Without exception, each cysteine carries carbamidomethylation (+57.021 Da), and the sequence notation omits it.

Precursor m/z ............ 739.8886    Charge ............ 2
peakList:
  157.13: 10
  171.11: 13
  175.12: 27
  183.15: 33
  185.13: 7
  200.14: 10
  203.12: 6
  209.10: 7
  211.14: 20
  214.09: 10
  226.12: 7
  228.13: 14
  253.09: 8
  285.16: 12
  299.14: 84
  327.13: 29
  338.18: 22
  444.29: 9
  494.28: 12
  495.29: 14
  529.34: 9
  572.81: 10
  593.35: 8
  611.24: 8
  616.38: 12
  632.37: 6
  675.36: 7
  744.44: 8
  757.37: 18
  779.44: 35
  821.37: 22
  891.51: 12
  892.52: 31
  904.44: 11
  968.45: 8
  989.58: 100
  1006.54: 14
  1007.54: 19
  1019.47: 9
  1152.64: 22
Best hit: YYYPLYSQLLR (prob. 99%)
Modified residues: none
Mass error: +1.4 ppm
Bonds covered: 7 of 10
Protein's organism: Cupriavidus metallidurans
Neutral mass: 1477.763 Da
Matched peaks:
175.12: y1
529.34: y4
616.38: y5
779.44: y6
892.52: y7
989.58: y8
495.29: y8^2+
1152.64: y9
327.13: b2
299.14: a2
183.15: internal PL-CO
211.14: internal PL

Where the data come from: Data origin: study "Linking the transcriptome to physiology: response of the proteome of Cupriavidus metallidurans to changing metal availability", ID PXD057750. organism=Cupriavidus metallidurans CH34. Experimental condition: medium: Tris-buffered mineral salt medium with sodium gluconate. The digest was prepared with trypsin. The instrument was Orbitrap Exploris 480, and the fragmentation method was HCD.